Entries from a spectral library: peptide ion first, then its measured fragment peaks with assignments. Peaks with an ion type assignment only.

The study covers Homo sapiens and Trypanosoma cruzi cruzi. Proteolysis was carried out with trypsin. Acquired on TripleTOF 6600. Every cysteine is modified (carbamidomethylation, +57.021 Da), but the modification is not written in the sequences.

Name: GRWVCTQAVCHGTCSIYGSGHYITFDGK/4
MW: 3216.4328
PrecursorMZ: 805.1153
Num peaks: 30
110.071 832 immonium H
129.102 589 y(1)-H2O+
130.087 215 y(1)-NH3+
136.074 626 immonium Y
147.115 206 y(1)+
204.133 999 y(2)+
298.097 207 int CH
302.133 205 y(3)-NH3+
319.166 269 y(3)+
499.280 174 b(4)+
567.276 469 y(5)+
659.303 206 b(5)+
680.360 491 y(6)+
757.351 189 b(13)++
760.362 206 b(6)+
837.347 216 b(14)++
843.427 718 y(7)+
888.406 444 b(7)+
937.418 236 b(16)++
959.456 723 b(8)+
980.487 333 y(8)+
1030.528 434 a(9)+
1037.502 399 y(9)+
1058.519 753 b(9)+
1119.477 318 b(20)++
1181.554 615 y(11)+
1218.560 788 b(10)+
1344.625 809 y(12)+
1609.229 686 precursor++
2375.037 226 b(21)+
Conf.: very strong, 99%